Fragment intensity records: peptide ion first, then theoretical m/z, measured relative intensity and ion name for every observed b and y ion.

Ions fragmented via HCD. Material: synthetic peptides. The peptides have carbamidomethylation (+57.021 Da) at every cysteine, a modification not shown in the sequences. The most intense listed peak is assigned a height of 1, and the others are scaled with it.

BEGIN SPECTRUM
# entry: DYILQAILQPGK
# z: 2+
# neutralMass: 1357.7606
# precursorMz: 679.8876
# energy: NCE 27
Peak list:
[147.113,0.04][y1+] [204.134,0.05][y2+] [279.098,0.69][b2+] [301.187,1.00][y3+] [392.182,0.64][b3+] [427.758,0.04][y8++]
[429.246,0.18][y4+] [484.300,0.06][y9++] [505.266,0.16][b4+] [540.842,0.02][y10++] [542.330,0.20][y5+] [633.324,0.05][b5+]
[655.414,0.24][y6+] [704.361,0.24][b6+] [726.451,0.50][y7+] [817.445,0.18][b7+] [854.509,0.51][y8+] [930.529,0.08][b8+]
[967.594,0.54][y9+] [1058.588,0.03][b9+] [1080.678,0.10][y10+]
END SPECTRUM

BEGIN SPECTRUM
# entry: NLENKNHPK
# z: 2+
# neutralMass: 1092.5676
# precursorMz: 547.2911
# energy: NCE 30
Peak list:
[147.113,0.25][y1+] [228.134,0.42][b2+] [244.166,1.00][y2+] [357.177,0.14][b3+] [369.206,0.04][y6++] [381.224,0.10][y3+]
[433.728,0.21][y7++] [490.270,0.41][y8++] [495.267,0.56][y4+] [623.362,0.11][y5+] [713.358,0.09][b6+] [737.405,0.42][y6+]
[850.417,0.49][b7+] [866.448,0.83][y7+]
END SPECTRUM

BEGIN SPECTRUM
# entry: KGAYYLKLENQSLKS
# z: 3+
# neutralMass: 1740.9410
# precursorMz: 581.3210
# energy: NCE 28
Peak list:
[106.050,0.10][y1+] [186.124,0.04][b2+] [234.145,0.53][y2+] [257.161,0.06][b3+] [281.663,0.01][y5++] [347.229,0.07][y3+]
[403.206,0.05][y7++] [420.224,0.14][b4+] [434.261,0.12][y4+] [459.748,0.09][y8++] [469.279,0.16][b8++] [523.796,0.13][y9++]
[533.800,0.13][b9++] [562.320,0.06][y5+] [580.338,0.07][y10++] [583.287,0.24][b5+] [590.822,0.08][b10++] [654.851,0.10][b11++]
[661.869,0.10][y11++] [676.362,0.28][y6+] [696.372,0.58][b6+] [698.367,0.33][b12++] [743.401,0.10][y12++] [754.909,0.66][b13++]
[778.920,0.13][y13++] [805.405,0.33][y7+] [807.430,1.00][y14++] [818.956,0.09][b14++] [824.466,0.20][b7+] [918.489,0.35][y8+]
[937.551,0.05][b8+] [1046.584,0.09][y9+] [1066.593,0.04][b9+] [1180.636,0.02][b10+]
END SPECTRUM

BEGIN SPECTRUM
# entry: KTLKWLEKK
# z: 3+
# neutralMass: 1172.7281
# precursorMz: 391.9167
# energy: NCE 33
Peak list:
[147.113,0.91][y1+] [230.150,0.18][b2+] [259.171,0.05][y4++] [275.208,1.00][y2+] [329.208,0.02][b5++] [343.234,0.26][b3+]
[352.211,0.04][y5++] [404.250,0.56][y3+] [416.258,0.37][y6++] [471.329,0.12][b4+] [472.800,0.16][y7++] [514.319,0.12][b8++]
[517.334,0.88][y4+] [523.324,0.44][y8++] [657.408,0.03][b5+] [703.414,0.93][y5+] [831.509,0.44][y6+] [899.535,0.05][b7+]
[944.593,0.03][y7+]
END SPECTRUM